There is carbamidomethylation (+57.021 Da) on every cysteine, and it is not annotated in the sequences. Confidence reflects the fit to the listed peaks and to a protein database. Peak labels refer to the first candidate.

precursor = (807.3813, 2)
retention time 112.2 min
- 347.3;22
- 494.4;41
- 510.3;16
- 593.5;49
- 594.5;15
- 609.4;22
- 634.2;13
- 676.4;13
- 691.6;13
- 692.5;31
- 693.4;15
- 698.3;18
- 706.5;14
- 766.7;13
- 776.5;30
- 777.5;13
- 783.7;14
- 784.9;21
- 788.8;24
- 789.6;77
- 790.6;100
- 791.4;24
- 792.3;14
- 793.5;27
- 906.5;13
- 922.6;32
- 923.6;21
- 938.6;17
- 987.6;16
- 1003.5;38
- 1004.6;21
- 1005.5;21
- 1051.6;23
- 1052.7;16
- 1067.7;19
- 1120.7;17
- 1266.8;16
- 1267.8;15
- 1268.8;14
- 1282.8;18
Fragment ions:
347.3 y3
510.3 y4
609.4 y5
938.6 y8
1067.7 y9
1282.8 y11
706.5 y12++
676.4 b6
906.5 b8
1005.5 b9
691.6 y6-NH3
987.6 b9-H2O
Proposed sequence: TTESQEETVVM(diox)SLK 90%
Modified residues: dioxidation on M11; Elemental formula: C65H112N16O29S; Calculated monoisotopic mass: 1612.7502 Da; Precursor error: -1.3 ppm; Matched intensity: 21%; Cleavages seen: 8 of 13; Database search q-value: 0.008; From protein: Caldesmon (CALD1, Q05682); Protein's organism: Homo sapiens; Measured neutral mass: 1612.748 Da

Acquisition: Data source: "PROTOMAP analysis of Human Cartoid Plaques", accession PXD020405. Origin (species): Homo sapiens. Sample details: material: carotid atherosclerotic plaque tissue; clinical group: carotid atherosclerosis; method: SDS-PAGE in-gel tryptic digest, label-free LC-MS/MS; fraction: gel band 4. Protein cleavage by trypsin. Fragmentation | CID. Fragment tolerance: 0.5 m/z.